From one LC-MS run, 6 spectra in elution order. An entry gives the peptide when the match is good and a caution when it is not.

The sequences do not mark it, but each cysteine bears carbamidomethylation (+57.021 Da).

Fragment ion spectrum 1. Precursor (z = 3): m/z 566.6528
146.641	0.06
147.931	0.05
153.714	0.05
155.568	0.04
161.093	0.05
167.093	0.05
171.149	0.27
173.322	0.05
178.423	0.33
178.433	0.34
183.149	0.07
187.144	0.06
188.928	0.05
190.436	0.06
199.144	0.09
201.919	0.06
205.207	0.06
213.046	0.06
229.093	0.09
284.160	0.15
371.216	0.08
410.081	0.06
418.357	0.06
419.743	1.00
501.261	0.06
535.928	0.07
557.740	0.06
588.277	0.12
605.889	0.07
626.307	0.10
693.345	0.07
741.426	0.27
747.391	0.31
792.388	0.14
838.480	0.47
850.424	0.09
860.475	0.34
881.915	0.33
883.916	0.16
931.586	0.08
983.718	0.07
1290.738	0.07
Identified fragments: y6 (741.426); y6++ (371.216); y7 +P (838.480); y7++ (419.743); b7 (747.391); b8 +I (860.475); a2 (161.093)
Sequences that fit:
1) STTKTEVIPPLIENR: 60%

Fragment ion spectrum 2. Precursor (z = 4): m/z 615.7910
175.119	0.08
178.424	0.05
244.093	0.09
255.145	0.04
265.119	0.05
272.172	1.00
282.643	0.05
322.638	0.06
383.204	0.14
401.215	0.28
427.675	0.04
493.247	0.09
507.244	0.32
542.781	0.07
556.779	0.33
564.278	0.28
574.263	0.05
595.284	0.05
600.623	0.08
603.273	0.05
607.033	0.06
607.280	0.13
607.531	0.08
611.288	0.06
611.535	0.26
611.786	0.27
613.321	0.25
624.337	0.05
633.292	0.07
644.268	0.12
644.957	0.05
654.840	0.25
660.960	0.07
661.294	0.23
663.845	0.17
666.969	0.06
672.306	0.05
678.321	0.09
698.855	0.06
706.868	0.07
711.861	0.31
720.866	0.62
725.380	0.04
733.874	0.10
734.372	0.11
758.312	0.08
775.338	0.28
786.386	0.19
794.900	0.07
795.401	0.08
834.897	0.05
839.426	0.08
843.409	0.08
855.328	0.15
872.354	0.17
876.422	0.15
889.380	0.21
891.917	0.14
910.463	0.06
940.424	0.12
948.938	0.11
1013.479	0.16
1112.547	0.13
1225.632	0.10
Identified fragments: y1 +R (175.119); y2 +P (272.172); y3 +E (401.215); y4 +Y (564.278); y4++ (282.643); y5 +N (678.321); y6 +N(-nh3) (775.338); y7 +N (889.380); b2 +DQ (244.093); b7 (876.422); b8 +H (1013.479); b8++ (507.244); b9 +V (1112.547); b9++ (556.779); b10 +I (1225.632); b10++ (613.321); b11++ +T (663.845); b12++ +N (720.866); b13++ +M (786.386); b14++ +N (843.409); b15++ +N(-nh3) (891.917); b16++ +N (948.938); y2-NH3 (255.145); y3-H2O (383.204); y5-NH3 (661.294); y6-NH3 (758.312); y7-NH3 (872.354); b11-H2O++ (654.840); b12-H2O++ (711.861); b14-NH3++ (834.897); b16-NH3++ (940.424); p-H2O++++ (611.288); p-NH3++++ (611.535); p-NH3++++ isotope (611.786)
Sequences that fit:
1) DQTIRFDHVITNMNN(-nh3)NYEPR: 60%
2) DQTIRFDHVITNMNNN(-nh3)YEPR: 15%
These differ only in where the modification sits.

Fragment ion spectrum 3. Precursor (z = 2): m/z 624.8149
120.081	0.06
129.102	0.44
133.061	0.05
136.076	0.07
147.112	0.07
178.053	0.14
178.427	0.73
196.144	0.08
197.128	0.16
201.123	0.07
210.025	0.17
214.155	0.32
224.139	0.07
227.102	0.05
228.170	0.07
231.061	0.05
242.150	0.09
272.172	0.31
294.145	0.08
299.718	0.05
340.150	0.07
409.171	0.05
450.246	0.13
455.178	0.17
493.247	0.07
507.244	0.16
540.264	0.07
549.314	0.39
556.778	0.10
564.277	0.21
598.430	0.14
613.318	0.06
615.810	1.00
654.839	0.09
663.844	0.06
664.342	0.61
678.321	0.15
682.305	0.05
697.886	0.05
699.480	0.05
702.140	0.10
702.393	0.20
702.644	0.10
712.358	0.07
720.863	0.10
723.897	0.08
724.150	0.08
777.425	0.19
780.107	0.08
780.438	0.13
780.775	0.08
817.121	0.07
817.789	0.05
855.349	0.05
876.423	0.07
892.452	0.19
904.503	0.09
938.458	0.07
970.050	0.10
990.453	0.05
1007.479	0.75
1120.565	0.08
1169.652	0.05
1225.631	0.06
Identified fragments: y2 +FQ (294.145); y3 +R (450.246); y4 +V (549.314); y5 +D (664.342); y6 +I (777.425); y7 +D (892.452); y8 +D (1007.479); y9 +I (1120.565); b2 +QI (242.150); y8-NH3 (990.453); b2-H2O (224.139); b3-NH3 (340.150); b4-NH3 (455.178); b6-H2O (682.305); b8-NH3 (938.458); a2 (214.155); p-H2O++ (615.810); internal DD (231.061); imm F (120.081)
Sequences that fit:
1) QIDDIDVRFQ: 99%
Explained intensity: 46%
Bond coverage: 8 of 9
Protein's organism: Homo sapiens

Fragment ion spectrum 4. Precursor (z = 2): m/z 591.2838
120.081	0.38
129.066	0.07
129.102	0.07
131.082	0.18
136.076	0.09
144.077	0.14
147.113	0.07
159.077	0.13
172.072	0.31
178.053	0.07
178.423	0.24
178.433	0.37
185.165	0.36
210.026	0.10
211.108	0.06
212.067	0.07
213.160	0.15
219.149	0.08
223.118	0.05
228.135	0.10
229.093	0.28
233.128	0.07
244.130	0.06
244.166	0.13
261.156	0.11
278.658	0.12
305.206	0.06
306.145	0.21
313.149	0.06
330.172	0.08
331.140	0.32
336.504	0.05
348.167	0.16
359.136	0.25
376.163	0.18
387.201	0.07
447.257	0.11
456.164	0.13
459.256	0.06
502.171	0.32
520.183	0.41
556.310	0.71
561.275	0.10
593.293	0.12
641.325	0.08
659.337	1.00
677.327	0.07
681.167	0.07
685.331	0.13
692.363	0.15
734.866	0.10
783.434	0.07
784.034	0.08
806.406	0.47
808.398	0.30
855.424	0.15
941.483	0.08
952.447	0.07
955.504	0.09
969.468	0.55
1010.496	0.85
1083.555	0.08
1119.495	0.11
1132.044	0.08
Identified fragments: y1 +K (147.113); y2 +N (261.156); y4 +SV (447.257); y6 +PD (659.337); y6++ (330.172); y7 +F (806.406); y9 +GF (1010.496); b1 +(carb)-Q (172.072); b2 +G (229.093); b3 +F (376.163); y1-H2O (129.102); y2-NH3 (244.130); y6-H2O (641.325); b2-NH3 (212.067); b3-NH3 (359.136); a1 (144.077); a3 (348.167); imm F (120.081)
Sequences that fit:
1) (carb)-QGFFPDSVNK: 85%
Explained intensity: 39%
Bond coverage: 7 of 9
Protein's organism: Homo sapiens

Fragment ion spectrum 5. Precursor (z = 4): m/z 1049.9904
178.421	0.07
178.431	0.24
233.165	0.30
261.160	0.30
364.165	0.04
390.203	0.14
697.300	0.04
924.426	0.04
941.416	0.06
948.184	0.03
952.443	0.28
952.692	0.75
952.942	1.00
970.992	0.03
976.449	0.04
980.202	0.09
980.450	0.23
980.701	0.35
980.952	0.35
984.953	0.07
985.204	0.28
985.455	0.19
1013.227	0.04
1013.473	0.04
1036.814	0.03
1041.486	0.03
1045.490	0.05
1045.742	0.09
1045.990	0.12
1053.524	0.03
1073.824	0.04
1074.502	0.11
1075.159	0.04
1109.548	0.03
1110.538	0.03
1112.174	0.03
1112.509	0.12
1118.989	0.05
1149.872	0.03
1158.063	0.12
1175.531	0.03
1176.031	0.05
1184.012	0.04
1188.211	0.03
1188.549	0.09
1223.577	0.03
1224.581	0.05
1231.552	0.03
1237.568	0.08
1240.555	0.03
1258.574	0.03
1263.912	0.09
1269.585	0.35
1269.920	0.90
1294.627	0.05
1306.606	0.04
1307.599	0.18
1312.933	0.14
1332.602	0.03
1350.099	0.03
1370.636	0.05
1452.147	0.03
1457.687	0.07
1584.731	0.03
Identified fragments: y3 +CGK (364.165); y6 +GEF (697.300); y8 +NI (924.426); y10 +GK (1109.548); y11 +N (1223.577); y12 +A (1294.627); y13 +Y (1457.687); y20++ (1158.063); y22++ +HC (1306.606); y27+++ (1073.824); y28+++ +D (1112.174); y29+++ +I (1149.872); y30+++ +D (1188.211); y32+++ +PF (1269.585); y32++++ (952.443); b2 +FL (261.160); b3 +E (390.203); b13 (1584.731); b15++ +HC (941.416); b19-H2O++ (1184.012); b20-H2O++ (1240.555); a2 (233.165); p-NH3++++ (1045.490); y32++++ isotope (952.692); y32++++ 2nd isotope (952.942); p-NH3++++ isotope (1045.742); p-NH3++++ 2nd isotope (1045.990); y28+++ isotope (1112.509); y30+++ isotope (1188.549); y11 isotope (1224.581); y32+++ isotope (1269.920)
Sequences that fit:
1) FLEPFDIDDHQQVHCPYDQLQIYANGKNIGEFCGK picked at isotope +1: 90%
Explained intensity: 63%
Bond coverage: 15 of 34
Protein's organism: Homo sapiens

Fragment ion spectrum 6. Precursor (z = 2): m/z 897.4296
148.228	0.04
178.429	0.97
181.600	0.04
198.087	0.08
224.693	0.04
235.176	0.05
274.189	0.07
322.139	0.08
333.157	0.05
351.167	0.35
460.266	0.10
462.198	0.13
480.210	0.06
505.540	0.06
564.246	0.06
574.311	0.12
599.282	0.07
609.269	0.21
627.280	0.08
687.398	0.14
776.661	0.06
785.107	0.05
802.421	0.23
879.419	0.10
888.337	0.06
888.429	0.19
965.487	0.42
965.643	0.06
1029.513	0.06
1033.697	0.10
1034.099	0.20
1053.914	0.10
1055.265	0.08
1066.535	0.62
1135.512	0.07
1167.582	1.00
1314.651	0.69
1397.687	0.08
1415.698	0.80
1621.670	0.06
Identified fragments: no assignments
Sequences that fit: none found

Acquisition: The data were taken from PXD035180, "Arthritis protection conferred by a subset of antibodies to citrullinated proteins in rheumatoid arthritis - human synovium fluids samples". The sample comes from Homo sapiens. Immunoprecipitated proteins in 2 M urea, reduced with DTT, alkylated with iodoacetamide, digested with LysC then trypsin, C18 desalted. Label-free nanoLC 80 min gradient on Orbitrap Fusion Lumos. Recorded for this sample: material: synovial fluid, immunoprecipitated; clinical group: rheumatoid arthritis. Protease for the digest: trypsin. MS instrument: Orbitrap Fusion Lumos | fragmentation: HCD.